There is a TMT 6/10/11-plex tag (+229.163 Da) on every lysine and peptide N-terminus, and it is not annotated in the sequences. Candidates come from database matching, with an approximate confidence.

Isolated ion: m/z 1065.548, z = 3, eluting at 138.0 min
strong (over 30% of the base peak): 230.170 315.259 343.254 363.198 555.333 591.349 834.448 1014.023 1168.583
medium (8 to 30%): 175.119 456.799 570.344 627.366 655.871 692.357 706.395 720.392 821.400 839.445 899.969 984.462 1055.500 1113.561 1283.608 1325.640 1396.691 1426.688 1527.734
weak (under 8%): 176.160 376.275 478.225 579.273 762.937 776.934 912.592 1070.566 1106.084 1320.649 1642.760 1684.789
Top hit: LPDKPGDEELDMLDLAYELTDTSR
Posterior probability: 99%
Runners-up: nothing close
Mods: only the fixed ones; Chemical formula: C133[13C]8H226N30[15N]2O49S; Backbone bonds with an ion: 19 of 23; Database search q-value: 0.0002; Species: Drosophila melanogaster
Assigned peaks: y(1) at 175.119, whole tag at 230.170, a(1) at 315.259, b(1) at 343.254, y(3) at 363.198, b(4) 2+ at 456.799, y(4) at 478.225, b(3) at 555.333, int. PDK at 570.344, y(5) at 579.273, b(7) 2+ at 591.349, int. DKPG at 627.366, b(8) 2+ at 655.871, y(6) at 692.357, b(9) 2+ at 720.392, b(10) 2+ at 776.934, y(7) at 821.400, b(11) 2+ at 834.448, int. PDKPGD at 839.445, b(12) 2+ at 899.969, b(4) at 912.592, y(8) at 984.462, b(14) 2+ at 1014.023, y(9) at 1055.500, b(15) 2+ at 1070.566, b(16) 2+ at 1106.084, y(10) at 1168.583, y(11) at 1283.608, y(21) 2+ at 1320.649, y(12) at 1396.691, y(23) 2+ at 1426.688, y(13) at 1527.734, y(14) at 1642.760

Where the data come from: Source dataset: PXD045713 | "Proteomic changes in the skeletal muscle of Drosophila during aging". The sample analysed here came from Drosophila melanogaster. The sample: run type: fraction series; strain: w1118; material: thorax (skeletal muscle), male; mixed conditions: age 1 week and 8 weeks; fraction: 13. Protease for the digest: trypsin. Note that the data were acquired on Orbitrap Fusion with HCD fragmentation.